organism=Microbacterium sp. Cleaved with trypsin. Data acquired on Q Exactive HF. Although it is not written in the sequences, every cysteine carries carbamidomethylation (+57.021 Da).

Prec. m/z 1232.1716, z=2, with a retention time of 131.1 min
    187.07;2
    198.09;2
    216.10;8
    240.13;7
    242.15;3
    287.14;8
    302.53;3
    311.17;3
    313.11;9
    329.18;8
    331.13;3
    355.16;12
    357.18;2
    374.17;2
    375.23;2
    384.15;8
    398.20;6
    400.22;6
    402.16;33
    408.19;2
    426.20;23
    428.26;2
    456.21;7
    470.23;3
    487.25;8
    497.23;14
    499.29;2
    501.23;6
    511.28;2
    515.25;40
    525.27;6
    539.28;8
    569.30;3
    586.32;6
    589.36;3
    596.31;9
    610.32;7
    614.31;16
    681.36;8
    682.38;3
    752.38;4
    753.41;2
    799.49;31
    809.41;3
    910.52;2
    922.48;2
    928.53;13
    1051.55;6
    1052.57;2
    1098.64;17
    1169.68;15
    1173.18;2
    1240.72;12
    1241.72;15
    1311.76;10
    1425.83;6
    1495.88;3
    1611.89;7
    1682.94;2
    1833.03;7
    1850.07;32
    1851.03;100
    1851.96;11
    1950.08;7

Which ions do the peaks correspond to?
187.07 -> b2; 198.09 -> internal ASG-H2O; 216.10 -> internal ASG; 240.13 -> internal PAA; 242.15 -> internal GAL; 287.14 -> internal ASGA; 313.11 -> b4-H2O; 329.18 -> internal SGAL; 331.13 -> b4; 374.17 -> a5; 375.23 -> y3; 384.15 -> b5-H2O; 402.16 -> b5; 426.20 -> internal PAADA; 487.25 -> a6; 497.23 -> b6-H2O; 515.25 -> b6; 539.28 -> internal PAADAL; 586.32 -> a7; 589.36 -> y5; 596.31 -> b7-H2O; 614.31 -> b7; 799.49 -> y7; 910.52 -> y8-H2O; 928.53 -> y8; 1098.64 -> y10; 1169.68 -> y11; 1240.72 -> y12; 1241.72 -> y12+i; 1311.76 -> y13; 1495.88 -> y15; 1833.03 -> y19-NH3

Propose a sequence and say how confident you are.
1. DASGALVPAADALAAAGIEPLTLVEK	99%

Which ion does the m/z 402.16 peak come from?
Ion b5 is the peak at m/z 402.16: the first 5 residues (DASGA), charge 1+.

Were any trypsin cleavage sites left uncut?
Count: 0.

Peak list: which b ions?
b2, b4, b5, b6 and b7.